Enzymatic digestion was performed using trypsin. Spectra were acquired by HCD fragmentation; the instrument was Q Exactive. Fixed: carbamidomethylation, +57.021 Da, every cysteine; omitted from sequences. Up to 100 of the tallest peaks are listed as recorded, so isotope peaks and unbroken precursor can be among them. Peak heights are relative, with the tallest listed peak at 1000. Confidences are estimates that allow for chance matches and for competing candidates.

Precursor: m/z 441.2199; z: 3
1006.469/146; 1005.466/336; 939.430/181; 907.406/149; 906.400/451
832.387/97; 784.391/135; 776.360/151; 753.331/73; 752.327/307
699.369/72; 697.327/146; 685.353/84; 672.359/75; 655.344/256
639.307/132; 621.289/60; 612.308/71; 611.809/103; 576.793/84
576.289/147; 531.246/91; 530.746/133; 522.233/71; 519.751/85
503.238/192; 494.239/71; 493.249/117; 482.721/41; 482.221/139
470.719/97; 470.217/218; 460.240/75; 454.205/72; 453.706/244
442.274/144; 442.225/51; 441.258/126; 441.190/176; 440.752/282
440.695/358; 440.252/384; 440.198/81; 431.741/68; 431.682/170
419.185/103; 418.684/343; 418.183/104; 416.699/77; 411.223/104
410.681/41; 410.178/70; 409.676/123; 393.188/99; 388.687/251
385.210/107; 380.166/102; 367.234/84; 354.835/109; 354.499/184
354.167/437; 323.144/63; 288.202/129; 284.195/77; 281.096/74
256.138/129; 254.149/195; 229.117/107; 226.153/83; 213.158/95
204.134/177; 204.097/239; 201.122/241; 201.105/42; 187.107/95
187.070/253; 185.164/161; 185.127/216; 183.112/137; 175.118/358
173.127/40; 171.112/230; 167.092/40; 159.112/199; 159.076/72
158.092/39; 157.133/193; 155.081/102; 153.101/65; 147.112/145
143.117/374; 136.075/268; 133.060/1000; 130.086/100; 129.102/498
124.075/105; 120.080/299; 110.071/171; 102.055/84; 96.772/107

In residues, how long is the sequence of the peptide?
14 residues in total.

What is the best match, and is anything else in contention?
ANHGISGDPGVIAN (confidence 99%)

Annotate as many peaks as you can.
133.060 → y1
906.400 → b10
1005.466 → b11
752.327 → b8
187.070 → y2-NH3
453.706 → b10²⁺
204.097 → y2
254.149 → int(PGV)
503.238 → b11²⁺
110.071 → imm. H
907.406 → b10 13C
1006.469 → b11 13C
493.249 → b5
380.166 → b4
367.234 → int(PGVI)
685.353 → y7
284.195 → int(VIA)
753.331 → b8 13C
454.205 → b10²⁺ 13C
323.144 → b3
158.092 → a2

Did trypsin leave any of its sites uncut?
Missed cleavages: none.

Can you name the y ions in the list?
y1, y2 and y7.

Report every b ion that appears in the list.
b3, b4, b5, b8, b10 and b11.

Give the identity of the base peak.
The peak at m/z 133.060 is the ion y1, which here means the last residue (N), charge 1+.